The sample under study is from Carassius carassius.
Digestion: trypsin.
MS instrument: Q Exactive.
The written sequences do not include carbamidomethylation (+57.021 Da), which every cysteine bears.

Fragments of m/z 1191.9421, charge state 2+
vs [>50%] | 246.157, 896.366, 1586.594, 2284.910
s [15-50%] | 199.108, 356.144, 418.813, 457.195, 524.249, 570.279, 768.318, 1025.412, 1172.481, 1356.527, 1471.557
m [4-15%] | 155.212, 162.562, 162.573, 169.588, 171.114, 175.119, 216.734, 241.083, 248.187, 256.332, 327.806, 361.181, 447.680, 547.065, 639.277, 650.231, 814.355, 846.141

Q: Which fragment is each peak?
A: 171.114 a2+ | 175.119 y1+ | 199.108 b2+ | 246.157 y2+ | 356.144 PEE internal | 361.181 y3+ | 457.195 b4+ | 524.249 y4+ | 570.279 b5+ | 639.277 y5+ | 768.318 y6+ | 814.355 b7+ | 896.366 y7+ | 1025.412 y8+ | 1172.481 y9+ | 1356.527 y11-H3PO4+ | 1471.557 y12-H3PO4+ | 1586.594 y13-H3PO4+

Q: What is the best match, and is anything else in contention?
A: {"TPEELEDDS[Phospho]DFEQEDYDAR": "99%"}

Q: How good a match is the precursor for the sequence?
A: Since the calculated m/z is 1191.9421, the error works out to 0.0 ppm.

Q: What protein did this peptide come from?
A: Catenin alpha-2 (ctnna2, A0A6P6Q9Q2, Carassius auratus), residues 632 to 650; number of other genes with the same peptide: 2.

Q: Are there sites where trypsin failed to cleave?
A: Missed sites: 0.

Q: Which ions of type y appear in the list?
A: y1, y2, y3, y4, y5, y6, y7, y8 and y9.